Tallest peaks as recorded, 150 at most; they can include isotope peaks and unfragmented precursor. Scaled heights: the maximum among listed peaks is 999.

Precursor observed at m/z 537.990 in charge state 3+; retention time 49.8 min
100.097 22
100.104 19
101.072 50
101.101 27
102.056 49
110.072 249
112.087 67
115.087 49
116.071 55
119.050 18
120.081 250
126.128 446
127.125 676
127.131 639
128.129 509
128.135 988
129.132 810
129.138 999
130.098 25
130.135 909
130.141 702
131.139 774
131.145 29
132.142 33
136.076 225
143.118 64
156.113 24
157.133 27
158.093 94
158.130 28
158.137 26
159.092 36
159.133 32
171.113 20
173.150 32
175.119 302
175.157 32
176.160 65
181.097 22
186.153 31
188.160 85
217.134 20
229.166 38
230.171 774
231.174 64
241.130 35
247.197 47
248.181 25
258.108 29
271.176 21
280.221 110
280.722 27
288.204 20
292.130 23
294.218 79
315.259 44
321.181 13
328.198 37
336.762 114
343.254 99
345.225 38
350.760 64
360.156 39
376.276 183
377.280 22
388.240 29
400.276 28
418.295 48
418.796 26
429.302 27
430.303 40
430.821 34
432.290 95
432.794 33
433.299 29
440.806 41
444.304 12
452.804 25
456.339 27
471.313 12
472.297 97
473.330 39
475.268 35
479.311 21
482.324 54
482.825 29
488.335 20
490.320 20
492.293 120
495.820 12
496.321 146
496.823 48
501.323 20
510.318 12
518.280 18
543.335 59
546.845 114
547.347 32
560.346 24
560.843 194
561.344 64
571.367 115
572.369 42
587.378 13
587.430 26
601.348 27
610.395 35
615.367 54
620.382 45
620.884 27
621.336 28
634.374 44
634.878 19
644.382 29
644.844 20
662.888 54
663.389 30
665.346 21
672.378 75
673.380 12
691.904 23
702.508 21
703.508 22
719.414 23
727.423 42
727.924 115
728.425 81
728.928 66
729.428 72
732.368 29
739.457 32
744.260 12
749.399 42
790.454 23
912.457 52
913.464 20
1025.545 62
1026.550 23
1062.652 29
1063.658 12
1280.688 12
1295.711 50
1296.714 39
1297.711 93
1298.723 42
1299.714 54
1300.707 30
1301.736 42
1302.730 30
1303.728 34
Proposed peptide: [TMT6plex]-K[TMT6plex]LYQEFGIR
Match confidence: fairly high, 90%
Theoretical neutral mass: 1610.9550 Da | Share of listed intensity explained: 72% | Protein match: Mitochondrial carnitine/acylcarnitine carrier protein (Slc25a20, Q9Z2Z6) | Order taken from the database: none
Fragment annotation: 101.072 [imm. Q]; 102.056 [imm. E]; 112.087 [imm. R-NH3]; 120.081 [imm. F]; 126.128 [reporter ion]; 127.125 [reporter ion]; 127.131 [reporter ion]; 128.129 [reporter ion]; 128.135 [reporter ion]; 129.132 [reporter ion]; 129.138 [reporter ion]; 130.135 [reporter ion]; 130.141 [reporter ion]; 131.139 [reporter ion]; 131.145 [reporter ion]; 132.142 [reporter ion M+1]; 136.076 [imm. Y]; 158.093 [y1-NH3]; 175.119 [y1]; 230.171 [whole tag]; 231.174 [whole tag M+1]; 271.176 [y2-NH3]; 288.204 [y2]; 294.218 [b1(2+)]; 328.198 [y3-NH3]; 345.225 [y3]; 350.760 [b2(2+)]; 432.290 [b3(2+)]; 432.794 [b3(2+) M+1]; 433.299 [b3(2+) M+2]; 475.268 [y4-NH3]; 492.293 [y4]; 496.321 [b4(2+)]; 496.823 [b4(2+) M+1]; 560.843 [b5(2+)]; 561.344 [b5(2+) M+1]; 587.430 [b1]; 621.336 [y5]; 634.374 [b6(2+)]; 634.878 [b6(2+) M+1]; 662.888 [b7(2+)]; 663.389 [b7(2+) M+1]; 732.368 [y6-NH3]; 749.399 [y6]; 912.457 [y7]; 913.464 [y7 M+1]; 1025.545 [y8]; 1026.550 [y8 M+1]

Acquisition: Derived from Mus musculus. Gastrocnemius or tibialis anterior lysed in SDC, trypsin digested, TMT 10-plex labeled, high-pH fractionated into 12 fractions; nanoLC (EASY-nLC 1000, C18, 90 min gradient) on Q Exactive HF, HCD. Recorded for this sample: material: skeletal muscle. For digestion, trypsin was used. Spectra were acquired on Q Exactive HF.